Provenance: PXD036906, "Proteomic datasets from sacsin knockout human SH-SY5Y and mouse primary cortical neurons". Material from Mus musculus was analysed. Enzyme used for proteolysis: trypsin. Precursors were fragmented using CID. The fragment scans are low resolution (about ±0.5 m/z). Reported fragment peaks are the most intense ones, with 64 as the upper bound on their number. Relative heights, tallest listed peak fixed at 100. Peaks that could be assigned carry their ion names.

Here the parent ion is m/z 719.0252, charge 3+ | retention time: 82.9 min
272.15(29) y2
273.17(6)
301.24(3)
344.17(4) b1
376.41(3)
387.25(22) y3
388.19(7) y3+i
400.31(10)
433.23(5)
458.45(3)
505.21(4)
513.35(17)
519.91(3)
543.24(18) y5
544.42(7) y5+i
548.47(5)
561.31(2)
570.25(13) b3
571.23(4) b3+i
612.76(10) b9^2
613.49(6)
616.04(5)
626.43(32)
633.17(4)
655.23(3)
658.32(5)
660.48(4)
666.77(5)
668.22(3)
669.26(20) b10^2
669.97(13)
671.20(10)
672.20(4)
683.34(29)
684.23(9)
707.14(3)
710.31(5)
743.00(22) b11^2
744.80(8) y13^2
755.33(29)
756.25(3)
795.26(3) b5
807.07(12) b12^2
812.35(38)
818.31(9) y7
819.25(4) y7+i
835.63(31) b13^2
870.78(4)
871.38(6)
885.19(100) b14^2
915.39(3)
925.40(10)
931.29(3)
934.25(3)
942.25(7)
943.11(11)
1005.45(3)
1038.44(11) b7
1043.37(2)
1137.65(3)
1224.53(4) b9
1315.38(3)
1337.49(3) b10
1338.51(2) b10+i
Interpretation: (tmt)-NPEPQDQGELFQGVDPR
Assignment confidence: 99%
Other candidates: n/a
Molecular formula: C90[13C]4H144N25[15N]O32
Calculated monoisotopic mass: 2154.0545 Da
Precursor mass error: -0.3 ppm
Intensity explained: 51%
Protein match: Neurosecretory protein VGF (Vgf, Q0VGU4)
Residues: 65-81
Organism: Mus musculus